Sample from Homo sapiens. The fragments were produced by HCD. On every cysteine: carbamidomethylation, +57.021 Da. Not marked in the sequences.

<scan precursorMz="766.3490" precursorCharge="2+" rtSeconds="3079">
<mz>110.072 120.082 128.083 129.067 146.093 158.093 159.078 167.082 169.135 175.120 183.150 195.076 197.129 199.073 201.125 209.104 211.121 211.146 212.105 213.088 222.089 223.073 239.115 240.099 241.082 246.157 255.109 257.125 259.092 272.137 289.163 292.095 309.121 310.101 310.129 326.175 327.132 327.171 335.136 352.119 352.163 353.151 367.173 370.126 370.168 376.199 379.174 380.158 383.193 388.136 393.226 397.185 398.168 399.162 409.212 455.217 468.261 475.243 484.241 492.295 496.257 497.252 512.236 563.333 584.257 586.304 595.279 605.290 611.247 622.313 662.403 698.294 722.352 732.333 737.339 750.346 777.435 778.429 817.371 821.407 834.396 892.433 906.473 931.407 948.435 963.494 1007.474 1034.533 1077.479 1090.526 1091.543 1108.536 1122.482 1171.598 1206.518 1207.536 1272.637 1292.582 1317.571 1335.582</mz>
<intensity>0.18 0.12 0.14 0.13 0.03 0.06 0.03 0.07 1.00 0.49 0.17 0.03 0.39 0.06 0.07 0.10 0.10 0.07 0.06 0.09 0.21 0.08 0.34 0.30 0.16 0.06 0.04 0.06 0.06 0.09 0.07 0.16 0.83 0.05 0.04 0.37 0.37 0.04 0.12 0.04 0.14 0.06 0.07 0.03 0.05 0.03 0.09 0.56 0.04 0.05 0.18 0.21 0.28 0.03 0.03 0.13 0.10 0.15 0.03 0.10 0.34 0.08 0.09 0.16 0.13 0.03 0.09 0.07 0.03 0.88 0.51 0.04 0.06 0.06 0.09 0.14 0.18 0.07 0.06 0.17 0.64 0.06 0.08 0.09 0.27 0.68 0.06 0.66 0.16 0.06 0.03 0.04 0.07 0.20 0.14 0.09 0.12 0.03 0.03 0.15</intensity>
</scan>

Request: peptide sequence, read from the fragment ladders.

Precursor m/z 766.3490, charge 2+, neutral mass 1530.683 Da.

In the y series, reading runs from the C-terminus and begins at water plus a proton (19.018):
y1 175.120: +156.102 = R
y2 289.163: +114.043 = N
y3 475.243: +186.080 = W
y4 622.313: +147.070 = F
y5 737.339: +115.026 = D
y6 834.396: +97.057 = P
y7 948.435: +114.039 = N
y8 1077.479: +129.044 = E
y9 1206.518: +129.039 = E
MH+ minus the last y ion: 325.17 = a gap (residues unknown)

b-ion ladder, read starting at the N-terminus, from a single proton (1.007):
b2 197.129: +196.122 = a mass that would fit P + V
b3 326.175: +129.046 = E
b4 455.217: +129.042 = E
b5 584.257: +129.040 = E

These singly charged ions give only part of the sequence: (196.122 Da)EEENPDFWNR.

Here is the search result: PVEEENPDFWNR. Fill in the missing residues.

- PV: calculated 196.121, observed 196.122
The whole peptide comes to 1530.674 Da, against 1530.683 measured.

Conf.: high, 99%
Peak identities:
169.135 a2
622.313 y4
834.396 y6
175.120 y1
197.129 b2
327.132 int. NPD
326.175 b3
948.435 y7
1077.479 y8
475.243 y3
1206.518 y9
455.217 b4
584.257 b5
120.082 imm(F)
272.137 y2-NH3
737.339 y5
931.407 y7-NH3
605.290 y4-NH3
289.163 y2
158.093 y1-NH3
817.371 y6-NH3
388.136 int. EEE
370.126 int. EEE-H2O
Likely also present: QQSAVPLDGETHAGEDVAVFAR [z=3] - y2 246.157, b2 257.125, y3 393.226, y4 492.295, y5 563.333, y6 662.403, y8 906.473, y9 963.494, y10 1034.533, y11 1171.598, y12 1272.637